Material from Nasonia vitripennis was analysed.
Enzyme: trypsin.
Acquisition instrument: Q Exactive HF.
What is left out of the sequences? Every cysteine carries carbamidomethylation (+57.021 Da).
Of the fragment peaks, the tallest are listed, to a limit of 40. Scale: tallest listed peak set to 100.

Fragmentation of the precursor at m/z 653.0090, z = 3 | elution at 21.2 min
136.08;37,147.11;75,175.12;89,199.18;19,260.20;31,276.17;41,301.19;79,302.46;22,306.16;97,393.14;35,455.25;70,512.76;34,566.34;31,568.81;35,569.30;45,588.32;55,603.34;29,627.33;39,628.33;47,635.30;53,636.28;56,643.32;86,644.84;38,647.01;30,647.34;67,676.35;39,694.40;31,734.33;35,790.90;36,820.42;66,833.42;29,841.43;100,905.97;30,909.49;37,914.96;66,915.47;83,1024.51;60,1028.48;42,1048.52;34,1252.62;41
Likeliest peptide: KFTTQVDIDSQQHKGPK
Posterior probability: 99%
Competing matches: -
Mods: none
Molecular formula: C85H137N25O28
Theoretical neutral mass: 1956.0065 Da
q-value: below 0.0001
Order not shown by the fragments: T4-Q5, S10-Q11, H13-K14, G15-P16
Assignments: 841.43 is y15++, 915.47 is y16++ iso1, 301.19 is y3, 147.11 is y1, 455.25 is y8++, 647.34 is p-NH3+++, 820.42 is b7, 914.96 is y16++, 1024.51 is y9, 588.32 is b5-H2O, 569.30 is y10++, 1252.62 is y11, 276.17 is b2, 676.35 is y12++, 909.49 is y8, 790.90 is y14++, 1048.52 is b9, 512.76 is y9++, 694.40 is y6, 566.34 is y5, 905.97 is b16++, 647.01 is p-H2O+++